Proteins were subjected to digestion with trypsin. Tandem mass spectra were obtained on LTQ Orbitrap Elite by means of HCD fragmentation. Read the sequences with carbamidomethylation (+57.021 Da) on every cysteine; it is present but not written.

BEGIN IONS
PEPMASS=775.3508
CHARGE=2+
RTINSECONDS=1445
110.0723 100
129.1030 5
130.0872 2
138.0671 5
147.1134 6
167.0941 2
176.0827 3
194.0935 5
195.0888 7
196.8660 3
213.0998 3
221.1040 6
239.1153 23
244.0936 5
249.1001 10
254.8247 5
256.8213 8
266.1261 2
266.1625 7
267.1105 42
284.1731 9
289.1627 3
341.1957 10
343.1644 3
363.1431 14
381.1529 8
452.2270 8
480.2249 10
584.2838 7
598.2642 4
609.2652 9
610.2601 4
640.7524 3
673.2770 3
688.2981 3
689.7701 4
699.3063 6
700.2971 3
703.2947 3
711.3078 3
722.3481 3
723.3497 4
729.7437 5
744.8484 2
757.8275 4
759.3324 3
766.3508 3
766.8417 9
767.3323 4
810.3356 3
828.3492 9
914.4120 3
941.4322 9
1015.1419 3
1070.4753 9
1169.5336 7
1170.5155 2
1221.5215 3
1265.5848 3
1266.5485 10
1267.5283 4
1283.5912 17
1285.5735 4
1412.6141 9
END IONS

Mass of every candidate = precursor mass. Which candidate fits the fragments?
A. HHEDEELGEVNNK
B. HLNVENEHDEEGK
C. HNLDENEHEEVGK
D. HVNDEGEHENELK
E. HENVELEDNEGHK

E, HENVELEDNEGHK. The b and y ions that match come to 2 for A, 3 for B, 6 for C, 2 for D and 17 for E.

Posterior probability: 0.99
Labelled peaks: imm(H) (110.0723), y1-H2O (129.1030), y1-NH3 (130.0872), y1 (147.1134), internal-GH-CO (167.0941), internal-GH (195.0888), a2 (239.1153), internal-EN (244.0936), b2-H2O (249.1001), y2-H2O (266.1625), b2 (267.1105), y2 (284.1731), y3 (341.1957), internal-ENV (343.1644), b3-H2O (363.1431), b3 (381.1529), y4-H2O (452.2270), b4 (480.2249), y5 (584.2838), b5 (609.2652), y6 (699.3063), b6 (722.3481), prec-H2O²⁺ (766.3508), prec-NH3²⁺ (766.8417), y7-H2O (810.3356), y7 (828.3492), y8 (941.4322), y9 (1070.4753), y10 (1169.5336), y11-H2O (1265.5848), b11 (1266.5485), y11 (1283.5912), y12 (1412.6141)